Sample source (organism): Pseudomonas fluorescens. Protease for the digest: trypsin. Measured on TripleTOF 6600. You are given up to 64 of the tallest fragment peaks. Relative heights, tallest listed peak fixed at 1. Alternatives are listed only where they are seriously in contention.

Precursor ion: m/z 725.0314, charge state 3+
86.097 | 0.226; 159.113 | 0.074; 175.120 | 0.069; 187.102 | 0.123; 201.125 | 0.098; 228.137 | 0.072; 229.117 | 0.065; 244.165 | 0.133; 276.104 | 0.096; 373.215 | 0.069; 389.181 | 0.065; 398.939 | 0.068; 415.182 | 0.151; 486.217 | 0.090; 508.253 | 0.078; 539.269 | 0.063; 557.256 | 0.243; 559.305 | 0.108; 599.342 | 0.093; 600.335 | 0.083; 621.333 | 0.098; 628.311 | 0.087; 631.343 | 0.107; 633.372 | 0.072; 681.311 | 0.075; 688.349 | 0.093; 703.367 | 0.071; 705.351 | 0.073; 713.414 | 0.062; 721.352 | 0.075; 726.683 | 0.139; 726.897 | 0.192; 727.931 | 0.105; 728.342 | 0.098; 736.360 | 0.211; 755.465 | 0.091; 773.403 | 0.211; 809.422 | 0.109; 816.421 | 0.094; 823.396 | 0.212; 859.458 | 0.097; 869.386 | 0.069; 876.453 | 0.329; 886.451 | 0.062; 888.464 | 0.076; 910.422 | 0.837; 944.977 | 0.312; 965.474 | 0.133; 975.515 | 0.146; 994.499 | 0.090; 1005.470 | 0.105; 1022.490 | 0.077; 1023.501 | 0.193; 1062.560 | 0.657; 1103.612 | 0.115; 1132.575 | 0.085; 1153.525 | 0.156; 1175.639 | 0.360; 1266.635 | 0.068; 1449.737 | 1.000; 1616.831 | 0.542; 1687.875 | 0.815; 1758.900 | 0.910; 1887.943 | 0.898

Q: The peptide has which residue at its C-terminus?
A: Lysine (K).

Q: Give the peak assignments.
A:
immonium L/I	86.10
y2	244.17
b4	415.18
b5	486.22
b6	557.26
y5	600.34
b8-18	681.31
y6	713.41
y14^2	773.40
b19^2	965.47
y8	975.52
b20-17^2	1005.47
y9	1103.61
y15	1616.83
y16	1687.88
y17	1758.90
y18	1887.94

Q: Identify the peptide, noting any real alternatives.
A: ADVEAAAADANAKDFIDQLPK (0.99)
Probably mixed in: LNIGEHTQEMISSDLGFER (3+), giving y1 175.12, y4 508.25, y5 621.33, y6 736.36, y7 823.40, y8 910.42, b9 1022.49, b10 1153.53